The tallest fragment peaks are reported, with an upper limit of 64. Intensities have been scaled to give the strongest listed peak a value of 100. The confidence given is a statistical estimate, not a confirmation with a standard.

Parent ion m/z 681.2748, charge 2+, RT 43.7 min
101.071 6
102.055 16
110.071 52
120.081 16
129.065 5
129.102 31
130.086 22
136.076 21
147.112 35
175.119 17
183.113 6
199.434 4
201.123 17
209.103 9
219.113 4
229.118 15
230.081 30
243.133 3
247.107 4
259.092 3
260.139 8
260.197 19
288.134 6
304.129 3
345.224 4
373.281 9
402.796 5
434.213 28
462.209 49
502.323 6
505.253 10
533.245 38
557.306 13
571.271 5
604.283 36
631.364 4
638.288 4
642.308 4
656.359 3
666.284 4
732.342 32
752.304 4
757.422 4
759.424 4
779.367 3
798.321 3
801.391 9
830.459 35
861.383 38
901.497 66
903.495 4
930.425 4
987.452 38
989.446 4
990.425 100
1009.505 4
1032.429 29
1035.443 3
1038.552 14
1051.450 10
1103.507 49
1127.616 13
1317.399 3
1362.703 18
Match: YM[+15.9949]GEIEM[+15.9949]WDR [90%]
Modifications: oxidation on M2 and oxidation on M7 | Chemical formula: C58H84N14O20S2 | Calculated monoisotopic mass: 1360.5428 Da | Precursor error: -5.7 ppm | Intensity explained: 11%
Explained peaks:
175.12: y1+ +R
752.30: y5+
1051.45: y8+ +GEI
801.39: y6-CH4SO+
987.45: y8-CH4SO+
247.11: b2-CH4SO+
304.13: b3-CH4SO+
102.06: Imm-E
136.08: Imm-Y

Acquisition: The sample under study is from Schistosoma mansoni. Recorded for this sample: material: esophageal fragment of adult worm; time: adult, 45 days after mouse infection. Proteins were subjected to digestion with trypsin. Tandem mass spectra were obtained on Q Exactive HF.